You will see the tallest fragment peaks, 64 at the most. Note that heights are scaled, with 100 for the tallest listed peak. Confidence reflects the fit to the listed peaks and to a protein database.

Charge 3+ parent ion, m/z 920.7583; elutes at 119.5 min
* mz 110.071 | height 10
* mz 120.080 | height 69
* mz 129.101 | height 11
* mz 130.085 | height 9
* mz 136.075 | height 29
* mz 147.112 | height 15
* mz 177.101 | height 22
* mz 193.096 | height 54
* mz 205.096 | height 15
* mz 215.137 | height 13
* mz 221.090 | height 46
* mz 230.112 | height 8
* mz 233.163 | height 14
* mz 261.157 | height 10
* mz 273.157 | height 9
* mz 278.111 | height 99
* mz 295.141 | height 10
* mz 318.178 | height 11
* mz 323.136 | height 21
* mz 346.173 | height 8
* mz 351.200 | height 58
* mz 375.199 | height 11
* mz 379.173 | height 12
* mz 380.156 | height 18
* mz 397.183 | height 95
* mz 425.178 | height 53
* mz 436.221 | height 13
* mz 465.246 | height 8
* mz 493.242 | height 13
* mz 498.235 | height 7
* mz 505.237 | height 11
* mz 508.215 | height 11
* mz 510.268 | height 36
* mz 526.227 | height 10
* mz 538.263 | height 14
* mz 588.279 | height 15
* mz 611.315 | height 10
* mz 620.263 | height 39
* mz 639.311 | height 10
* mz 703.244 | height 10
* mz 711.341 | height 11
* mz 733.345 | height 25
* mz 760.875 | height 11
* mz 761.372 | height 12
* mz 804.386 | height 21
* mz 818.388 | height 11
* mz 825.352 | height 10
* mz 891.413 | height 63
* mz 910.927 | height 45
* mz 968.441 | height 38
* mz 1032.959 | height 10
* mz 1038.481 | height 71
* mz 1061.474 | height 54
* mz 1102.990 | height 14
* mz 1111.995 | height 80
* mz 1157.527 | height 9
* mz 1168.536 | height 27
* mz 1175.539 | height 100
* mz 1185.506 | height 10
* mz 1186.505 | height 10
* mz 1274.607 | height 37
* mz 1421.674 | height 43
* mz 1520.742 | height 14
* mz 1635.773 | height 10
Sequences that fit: {"GYGFITGEDGQDVFVHFSAIN[-17.0265]GDGFK": "likely, 75%", "none of these": "unlikely, 25%"}
Neutral mass: 2759.253 Da
What each peak is: 110.07 (imm H), 120.08 (imm F), 129.10 (y1-18), 130.09 (y1-17), 136.08 (imm Y), 147.11 (y1), 177.10 (int(GF-28)), 193.10 (a2), 205.10 (int(GF)), 215.14 (int(IT)), 221.09 (b2), 233.16 (int(FI-28)), 261.16 (int(FI)), 278.11 (b3), 318.18 (int(GFI)), 351.20 (y3), 397.18 (a4), 425.18 (b4), 505.24 (y5-18), 510.27 (a5), 538.26 (b5), 588.28 (y11^2+), 611.32 (a6), 620.26 (y6), 639.31 (b6), 711.34 (y13^2+), 733.35 (y7), 760.88 (y14^2+), 761.37 (y14^2+ 13C), 804.39 (y8), 818.39 (y15^2+), 891.41 (y9), 910.93 (y17^2+), 968.44 (y18^2+), 1032.96 (y19^2+), 1038.48 (y10), 1061.47 (y20^2+), 1102.99 (y21-18^2+), 1112.00 (y21^2+), 1157.53 (y11-18), 1168.54 (y22^2+), 1175.54 (y11), 1274.61 (y12), 1421.67 (y13), 1520.74 (y14), 1635.77 (y15)

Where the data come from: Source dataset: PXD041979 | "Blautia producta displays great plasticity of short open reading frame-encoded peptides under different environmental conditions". Organism: Blautia producta ATCC 27340 = DSM 2950. Experimental condition: strain: DSM 2950; genome: CP039126; material: cells; time: exponential phase; medium: YCFA; extract: low-molecular-weight fraction, basic depletion (ACN/TEAB). Protease: trypsin. The data were collected using HCD fragmentation.